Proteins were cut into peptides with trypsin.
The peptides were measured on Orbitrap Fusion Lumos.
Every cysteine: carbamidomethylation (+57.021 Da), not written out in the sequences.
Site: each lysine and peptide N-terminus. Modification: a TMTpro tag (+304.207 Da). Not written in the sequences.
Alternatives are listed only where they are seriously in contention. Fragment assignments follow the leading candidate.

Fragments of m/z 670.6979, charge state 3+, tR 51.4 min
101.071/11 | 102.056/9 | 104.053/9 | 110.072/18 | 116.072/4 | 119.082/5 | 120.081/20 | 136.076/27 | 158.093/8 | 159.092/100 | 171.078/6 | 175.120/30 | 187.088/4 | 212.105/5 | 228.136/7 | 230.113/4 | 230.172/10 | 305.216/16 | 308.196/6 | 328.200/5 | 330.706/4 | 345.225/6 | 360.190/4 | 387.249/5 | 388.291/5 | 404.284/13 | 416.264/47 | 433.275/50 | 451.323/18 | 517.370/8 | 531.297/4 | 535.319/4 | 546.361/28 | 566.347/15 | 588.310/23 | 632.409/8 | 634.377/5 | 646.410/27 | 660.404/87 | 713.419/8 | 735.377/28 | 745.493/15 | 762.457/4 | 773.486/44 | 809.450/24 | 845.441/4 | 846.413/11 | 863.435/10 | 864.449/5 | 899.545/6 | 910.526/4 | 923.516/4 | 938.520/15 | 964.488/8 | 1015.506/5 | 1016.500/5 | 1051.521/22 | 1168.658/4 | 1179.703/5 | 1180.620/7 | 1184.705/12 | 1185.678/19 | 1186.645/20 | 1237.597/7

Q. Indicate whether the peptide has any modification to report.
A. No, none.

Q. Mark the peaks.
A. y1 +R 175.120, y3 +GL 345.225, y4 +A 416.264, y5 +D 531.297, y6 +G 588.310, y7 +F 735.377, y8 +Q 863.435, y9 +T 964.488, y10 +S 1051.521, y11 +W 1237.597, b1 +Q 433.275, b2 +L 546.361, b3 +N 660.404, b4 +L 773.486, y1-NH3 158.093, y3-NH3 328.200, y8-H2O 845.441, y8-NH3 846.413, a3 632.409, a4 745.493, internal TQ-H2O 212.105, internal LN 228.136, internal TQ 230.113, Q immonium 101.071, F immonium 120.081, W immonium 159.092, intact tag 305.216

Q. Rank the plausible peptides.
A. QLNLWSTQFGDAGLR, 99%

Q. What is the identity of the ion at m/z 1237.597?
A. The identity of the m/z 1237.597 peak is y11: the last 11 residues (WSTQFGDAGLR), charge 1+.

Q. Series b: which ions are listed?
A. b1, b2, b3 and b4.